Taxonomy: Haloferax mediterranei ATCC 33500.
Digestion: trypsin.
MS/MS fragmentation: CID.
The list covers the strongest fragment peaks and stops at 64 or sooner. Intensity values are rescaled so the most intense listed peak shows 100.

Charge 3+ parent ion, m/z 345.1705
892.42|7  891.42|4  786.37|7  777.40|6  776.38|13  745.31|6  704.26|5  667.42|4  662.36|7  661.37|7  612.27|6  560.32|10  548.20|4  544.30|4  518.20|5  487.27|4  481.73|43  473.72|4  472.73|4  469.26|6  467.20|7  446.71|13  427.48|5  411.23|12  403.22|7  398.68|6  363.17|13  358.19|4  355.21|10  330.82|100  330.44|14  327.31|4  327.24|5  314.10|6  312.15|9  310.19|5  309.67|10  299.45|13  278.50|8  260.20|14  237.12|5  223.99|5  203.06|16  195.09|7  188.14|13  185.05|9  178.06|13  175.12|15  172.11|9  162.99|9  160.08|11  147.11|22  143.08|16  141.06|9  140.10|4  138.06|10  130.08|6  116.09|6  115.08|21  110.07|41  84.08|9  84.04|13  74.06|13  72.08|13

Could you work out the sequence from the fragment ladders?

The precursor is at m/z 345.1705, its charge is 3+, and its neutral mass is 1032.490 Da.

y-ion ladder, read starting at the C-terminus, from H2O plus a proton (19.018):
y1 147.11: +128.09 = K
y2 260.20: +113.09 = L/I
y4 560.32: +300.12 = tentatively H + Y, or N + W, order unknown
y5 661.37: +101.05 = T
y6 776.38: +115.01 = D
y7 891.42: +115.04 = D
Final y -> MH+: 142.08 = a mass that would fit A + A

The steps fix [gap 142.08]DDT[gap 300.12]LK, where a mass stands for residues that they leave open. Read L as L or I.

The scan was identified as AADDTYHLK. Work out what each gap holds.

AA accounts for the 142.08 gap (calc. 142.074).
YH accounts for the 300.12 gap (calc. 300.122).
The whole peptide comes to 1032.488 Da, against 1032.490 measured.

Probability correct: 99%
Peak identities:
m/z 147.11: y1
m/z 74.06: y1^2
m/z 260.20: y2
m/z 560.32: y4
m/z 661.37: y5
m/z 776.38: y6
m/z 891.42: y7
m/z 481.73: y8^2
m/z 143.08: b2
m/z 130.08: y1-NH3
m/z 472.73: y8-H2O^2
m/z 84.08: Imm-K-NH3
m/z 110.07: Imm-H